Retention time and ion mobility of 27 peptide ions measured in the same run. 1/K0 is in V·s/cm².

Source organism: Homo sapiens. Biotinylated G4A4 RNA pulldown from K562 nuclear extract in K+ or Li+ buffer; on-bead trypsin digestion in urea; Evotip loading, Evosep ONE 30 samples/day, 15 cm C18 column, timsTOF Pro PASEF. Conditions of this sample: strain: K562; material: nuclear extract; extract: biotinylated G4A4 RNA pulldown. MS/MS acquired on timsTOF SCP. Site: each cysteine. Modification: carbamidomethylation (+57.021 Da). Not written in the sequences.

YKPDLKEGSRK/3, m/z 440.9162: 7.1 min, 1/K0 0.736
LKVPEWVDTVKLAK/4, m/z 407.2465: 28.6 min, 1/K0 0.764
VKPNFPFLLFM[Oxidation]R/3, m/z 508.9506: 38.5 min, 1/K0 0.750
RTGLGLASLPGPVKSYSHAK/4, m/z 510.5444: 20.1 min, 1/K0 0.822
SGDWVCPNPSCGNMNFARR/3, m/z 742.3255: 23.8 min, 1/K0 0.858
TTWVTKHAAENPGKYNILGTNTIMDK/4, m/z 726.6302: 24.0 min, 1/K0 0.957
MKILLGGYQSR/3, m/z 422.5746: 22.0 min, 1/K0 0.735
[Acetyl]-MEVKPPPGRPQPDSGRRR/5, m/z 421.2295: 12.2 min, 1/K0 0.753
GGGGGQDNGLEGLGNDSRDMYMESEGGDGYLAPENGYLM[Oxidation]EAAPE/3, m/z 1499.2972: 36.5 min, 1/K0 1.174
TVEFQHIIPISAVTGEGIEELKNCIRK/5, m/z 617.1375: 36.8 min, 1/K0 0.862
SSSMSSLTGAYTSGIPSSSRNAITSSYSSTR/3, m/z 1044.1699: 27.1 min, 1/K0 1.030
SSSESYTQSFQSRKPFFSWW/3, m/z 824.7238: 40.5 min, 1/K0 0.905
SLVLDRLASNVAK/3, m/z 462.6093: 24.9 min, 1/K0 0.746
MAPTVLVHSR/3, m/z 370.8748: 15.6 min, 1/K0 0.719
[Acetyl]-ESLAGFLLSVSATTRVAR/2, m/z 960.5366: 34.5 min, 1/K0 1.147
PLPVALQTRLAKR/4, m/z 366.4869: 20.0 min, 1/K0 0.700
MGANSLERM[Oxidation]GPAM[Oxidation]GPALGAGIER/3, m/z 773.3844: 21.2 min, 1/K0 0.931
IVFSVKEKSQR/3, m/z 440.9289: 13.1 min, 1/K0 0.733
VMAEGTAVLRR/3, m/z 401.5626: 15.2 min, 1/K0 0.733
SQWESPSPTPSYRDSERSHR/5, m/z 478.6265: 13.8 min, 1/K0 0.722
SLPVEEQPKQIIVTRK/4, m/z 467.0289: 17.5 min, 1/K0 0.756
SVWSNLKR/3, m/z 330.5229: 18.3 min, 1/K0 0.667
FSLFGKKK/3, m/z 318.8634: 17.0 min, 1/K0 0.664
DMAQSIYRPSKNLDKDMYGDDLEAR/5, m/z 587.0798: 23.8 min, 1/K0 0.871
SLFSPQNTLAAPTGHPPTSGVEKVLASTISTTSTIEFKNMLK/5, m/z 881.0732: 42.2 min, 1/K0 1.119
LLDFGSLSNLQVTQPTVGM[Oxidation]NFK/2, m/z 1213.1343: 40.1 min, 1/K0 1.259
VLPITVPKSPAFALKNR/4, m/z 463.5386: 26.3 min, 1/K0 0.814